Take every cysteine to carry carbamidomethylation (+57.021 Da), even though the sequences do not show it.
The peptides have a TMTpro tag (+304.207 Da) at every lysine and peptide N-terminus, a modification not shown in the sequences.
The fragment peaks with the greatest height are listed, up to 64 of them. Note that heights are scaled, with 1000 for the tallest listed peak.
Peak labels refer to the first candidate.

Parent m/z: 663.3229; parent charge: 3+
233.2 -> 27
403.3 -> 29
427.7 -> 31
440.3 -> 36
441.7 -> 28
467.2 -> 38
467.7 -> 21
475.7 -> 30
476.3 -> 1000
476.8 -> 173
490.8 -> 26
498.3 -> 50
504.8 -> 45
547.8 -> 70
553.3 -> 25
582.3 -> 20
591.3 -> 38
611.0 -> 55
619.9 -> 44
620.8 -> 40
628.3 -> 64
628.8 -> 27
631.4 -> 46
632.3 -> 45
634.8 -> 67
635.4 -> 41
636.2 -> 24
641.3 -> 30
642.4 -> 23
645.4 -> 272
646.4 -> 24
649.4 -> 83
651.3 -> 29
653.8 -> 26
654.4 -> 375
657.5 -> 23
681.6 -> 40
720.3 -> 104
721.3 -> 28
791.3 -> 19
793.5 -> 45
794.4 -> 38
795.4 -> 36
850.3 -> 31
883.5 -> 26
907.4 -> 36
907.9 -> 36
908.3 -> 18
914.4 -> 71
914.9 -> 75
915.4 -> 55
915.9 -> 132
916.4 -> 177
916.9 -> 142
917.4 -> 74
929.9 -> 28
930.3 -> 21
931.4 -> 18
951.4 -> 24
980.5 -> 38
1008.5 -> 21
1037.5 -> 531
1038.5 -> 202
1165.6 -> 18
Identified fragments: 403.3 is y4, 720.3 is y7 +GPY, 883.5 is y8 +Y, 980.5 is y9 +P, 490.8 is y9 2+, 1037.5 is y10 +G, 951.4 is b7, 476.3 is b7 2+, 1008.5 is b8 +G, 504.8 is b8 2+, 553.3 is b9 2+ +P, 634.8 is b10 2+ +Y, 793.5 is b13 2+ +GPY, 907.4 is b16 2+ +NGG, 654.4 is b11-H2O 2+, 645.4 is b4-NH3 or y6-H2O, 721.3 is y7 iso1, 1038.5 is y10 iso1
ID: RGGSSSDGPYGPYNGGR (secure)
Mods: only the fixed ones
Calculated mass: 1986.9469 Da
Precursor mass error: +0.0 ppm
Matched intensity: 57%
Bond coverage: 6 of 16
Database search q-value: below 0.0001

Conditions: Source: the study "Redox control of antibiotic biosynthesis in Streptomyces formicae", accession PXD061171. Organism(s): Streptomyces formicae. Sample conditions: material: whole-cell biomass; medium: SFM agar; time: 5 days growth. The proteins had been digested by trypsin. Acquired on Orbitrap Eclipse with CID. Fragments were measured at unit resolution, so match them within 0.5 m/z.